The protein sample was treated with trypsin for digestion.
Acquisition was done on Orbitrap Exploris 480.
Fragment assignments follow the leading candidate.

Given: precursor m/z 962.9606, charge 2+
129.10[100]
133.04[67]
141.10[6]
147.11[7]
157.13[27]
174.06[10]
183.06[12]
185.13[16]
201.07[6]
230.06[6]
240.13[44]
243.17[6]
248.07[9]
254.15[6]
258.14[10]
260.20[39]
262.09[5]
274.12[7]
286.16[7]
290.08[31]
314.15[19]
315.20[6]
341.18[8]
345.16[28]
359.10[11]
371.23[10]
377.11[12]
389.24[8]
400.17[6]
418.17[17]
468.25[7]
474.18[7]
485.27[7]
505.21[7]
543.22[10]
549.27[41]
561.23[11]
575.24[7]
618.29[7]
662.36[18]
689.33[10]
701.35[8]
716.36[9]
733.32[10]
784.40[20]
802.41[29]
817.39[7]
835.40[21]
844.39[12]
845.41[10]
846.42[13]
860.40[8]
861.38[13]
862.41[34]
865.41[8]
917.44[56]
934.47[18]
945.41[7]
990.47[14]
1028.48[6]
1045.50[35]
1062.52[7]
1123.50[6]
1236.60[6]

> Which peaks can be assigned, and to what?
y2 = 260.20 | y3 = 389.24 | y4 = 549.27 | y5 = 662.36 | y8 = 1123.50 | y9 = 1236.60 | b2 = 185.13 | b3 = 345.16 | b5 = 561.23 | b6 = 689.33 | b7 = 802.41 | b8 = 917.44 | b9 = 1045.50 | y2-NH3 = 243.17 | y3-H2O = 371.23 | y6-H2O = 862.41 | y7-H2O = 990.47 | b5-H2O = 543.22 | b7-H2O = 784.40 | b9-NH3 = 1028.48 | a2 = 157.13 | internal-C[Carbamidomethyl]S-H2O = 230.06 | internal-EK-H2O = 240.13 | internal-C[Carbamidomethyl]S = 248.07 | internal-EK = 258.14 | internal-C[Carbamidomethyl]E-CO = 262.09 | internal-LC[Carbamidomethyl] = 274.12 | internal-C[Carbamidomethyl]E = 290.08 | internal-C[Carbamidomethyl]SE-H2O = 359.10 | internal-C[Carbamidomethyl]SE = 377.11 | internal-C[Carbamidomethyl]EK-H2O = 400.17 | internal-C[Carbamidomethyl]EK = 418.17 | internal-KLDQ = 485.27 | internal-C[Carbamidomethyl]SEK = 505.21 | internal-LDQW[Dioxidation] = 575.24 | imm. C(cam) = 133.04

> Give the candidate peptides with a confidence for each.
ALC[Carbamidomethyl]SEKLDQW[Dioxidation]LC[Carbamidomethyl]EKL (prob. 90%)

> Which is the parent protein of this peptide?
Alpha-lactalbumin (LALBA, P00711, Bos taurus), residues 128 to 142.